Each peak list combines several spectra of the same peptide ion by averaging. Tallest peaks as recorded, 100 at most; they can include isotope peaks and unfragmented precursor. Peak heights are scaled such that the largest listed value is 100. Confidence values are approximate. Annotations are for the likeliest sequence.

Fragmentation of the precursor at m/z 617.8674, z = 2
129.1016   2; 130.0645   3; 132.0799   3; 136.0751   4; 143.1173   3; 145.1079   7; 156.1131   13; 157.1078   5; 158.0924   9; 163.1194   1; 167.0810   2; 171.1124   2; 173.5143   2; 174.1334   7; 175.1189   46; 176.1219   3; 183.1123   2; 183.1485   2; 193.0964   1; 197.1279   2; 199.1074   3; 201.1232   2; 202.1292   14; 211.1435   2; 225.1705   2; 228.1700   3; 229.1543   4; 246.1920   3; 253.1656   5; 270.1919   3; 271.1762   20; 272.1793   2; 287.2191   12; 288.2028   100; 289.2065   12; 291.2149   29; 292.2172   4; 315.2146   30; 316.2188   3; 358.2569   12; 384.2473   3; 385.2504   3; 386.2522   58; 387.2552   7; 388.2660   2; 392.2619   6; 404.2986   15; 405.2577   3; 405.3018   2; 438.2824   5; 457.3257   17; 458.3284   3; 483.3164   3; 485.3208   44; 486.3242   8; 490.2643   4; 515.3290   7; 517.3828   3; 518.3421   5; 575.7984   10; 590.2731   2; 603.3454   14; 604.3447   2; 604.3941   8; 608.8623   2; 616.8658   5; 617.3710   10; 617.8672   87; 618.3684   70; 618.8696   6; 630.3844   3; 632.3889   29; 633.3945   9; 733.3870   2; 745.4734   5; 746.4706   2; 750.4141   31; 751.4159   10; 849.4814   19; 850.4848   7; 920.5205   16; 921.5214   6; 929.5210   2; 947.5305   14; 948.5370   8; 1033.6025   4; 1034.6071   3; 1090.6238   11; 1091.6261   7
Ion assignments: y1 = 175.1189, y2 = 288.2028, y4 = 490.2643, y5 = 603.3454, y6 = 750.4141, y7 = 849.4814, y8 = 920.5205, y9 = 1033.6025, b1 = 202.1292, b2 = 315.2146, b3 = 386.2522, b4 = 485.3208, b5 = 632.3889, b6 = 745.4734, b8 = 947.5305, y1-H2O = 157.1078, y1-NH3 = 158.0924, y2-H2O = 270.1919, y2-NH3 = 271.1762, y6-NH3 = 733.3870, b8-H2O = 929.5210, a1 = 174.1334, a2 = 287.2191, a3 = 358.2569, a4 = 457.3257, a5 = 604.3941, precursor-H2O(2+) = 608.8623, precursor(2+) = 617.8672, internal-AV-CO = 143.1173, internal-AV = 171.1124, internal-IS-H2O = 183.1123, internal-IS = 201.1232, tag ion = 145.1079, y1 13C = 176.1219, y2-NH3 13C = 272.1793, y2 13C = 289.2065, b2 13C = 316.2188, b3 13C = 387.2552, a4 13C = 458.3284, b4 13C = 486.3242, y5 13C = 604.3447, precursor(2+) 13C = 618.3684, precursor(2+) 13C2 = 618.8696, b5 13C = 633.3945, b6 13C = 746.4706, y6 13C = 751.4159, y7 13C = 850.4848, y8 13C = 921.5214, b8 13C = 948.5370, y9 13C = 1034.6071
Sequence: (+144.10)-GLAVFISDIR
Probability: 0.99
Calculated mass: 1233.7203 Da; Matched intensity: 80%; Bond coverage: 8 of 9; Residues whose order the peaks leave open: S7-D8

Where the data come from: Derived from Plasmodium falciparum. How were the ions fragmented? By HCD.